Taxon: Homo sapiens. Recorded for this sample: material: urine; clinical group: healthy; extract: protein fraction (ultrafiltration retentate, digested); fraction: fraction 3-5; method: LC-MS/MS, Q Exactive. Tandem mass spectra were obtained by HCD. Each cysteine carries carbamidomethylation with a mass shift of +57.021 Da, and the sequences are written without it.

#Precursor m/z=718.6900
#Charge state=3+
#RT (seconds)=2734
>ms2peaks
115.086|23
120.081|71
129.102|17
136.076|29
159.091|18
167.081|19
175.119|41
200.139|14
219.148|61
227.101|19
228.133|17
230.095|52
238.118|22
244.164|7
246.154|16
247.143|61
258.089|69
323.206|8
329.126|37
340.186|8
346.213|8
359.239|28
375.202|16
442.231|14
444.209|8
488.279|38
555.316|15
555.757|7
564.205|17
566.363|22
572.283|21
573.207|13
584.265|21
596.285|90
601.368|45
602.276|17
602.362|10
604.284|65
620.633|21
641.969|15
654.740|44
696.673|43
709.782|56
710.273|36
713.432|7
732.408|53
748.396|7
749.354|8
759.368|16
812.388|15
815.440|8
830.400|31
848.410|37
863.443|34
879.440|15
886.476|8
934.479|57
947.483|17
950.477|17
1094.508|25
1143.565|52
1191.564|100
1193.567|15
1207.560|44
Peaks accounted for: 175.12 is y1, 246.15 is y2, 359.24 is y3, 488.28 is y4, 601.37 is y5, 732.41 is y6, 879.44 is y7, 950.48 is y8, 555.76 is y9 2+, 1207.56 is y10, 604.28 is y10 2+, 247.14 is b2, 346.21 is b3, 848.41 is b9, 947.48 is b10, 815.44 is y7-CH4SO, 886.48 is y8-CH4SO, 1143.57 is y10-CH4SO, 572.28 is y10-CH4SO 2+, 759.37 is b8-H2O, 830.40 is b9-H2O, 219.15 is a2, 228.13 is int VGA, 329.13 is int PCA, 375.20 is int FVGA, 120.08 is imm(F)
Match: VFVGATDSAVPCAM[+15.9949]MLELAR, probability 0.80 / VFVGATDSAVPCAMM[+15.9949]LELAR, probability 0.05
These differ only in where the modification sits.
Source protein: Glutaminyl-peptide cyclotransferase (QPCT, Q16769)
Position in protein: 153-172
Taxon: Homo sapiens
Measured neutral mass: 2153.048 Da